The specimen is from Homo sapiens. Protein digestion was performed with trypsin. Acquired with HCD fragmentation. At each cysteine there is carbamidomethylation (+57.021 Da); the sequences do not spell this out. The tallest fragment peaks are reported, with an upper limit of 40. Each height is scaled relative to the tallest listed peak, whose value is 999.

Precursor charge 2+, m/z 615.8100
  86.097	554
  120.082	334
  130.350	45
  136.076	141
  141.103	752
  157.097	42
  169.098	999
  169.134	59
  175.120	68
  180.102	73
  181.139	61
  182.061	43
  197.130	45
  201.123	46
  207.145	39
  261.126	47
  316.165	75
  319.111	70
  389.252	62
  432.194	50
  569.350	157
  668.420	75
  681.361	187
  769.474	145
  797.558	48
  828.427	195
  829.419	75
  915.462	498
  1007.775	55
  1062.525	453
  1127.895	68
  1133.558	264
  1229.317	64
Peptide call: PAFSFYETLR (0.90)
Chemical formula: C59H83N13O16
Monoisotopic mass: 1229.6081 Da
Share of listed intensity explained: 78%
Cleavages seen: 7 of 9
Protein: Nucleolar protein 6 (NOL6, Q9H6R4)
Location: 706-715
Species: Homo sapiens
Measured neutral mass: 1229.605 Da
Residues the ladder does not order: Y6-E7, T8-L9
Marked peaks: L/I immonium at 86.10, F immonium at 120.08, Y immonium at 136.08, a(2) at 141.10, b(2) at 169.10, y(1) at 175.12, b(3) at 316.17, y(3) at 389.25, y(5) at 681.36, y(6) at 828.43, y(7) at 915.46, y(8) at 1062.53, y(9) at 1133.56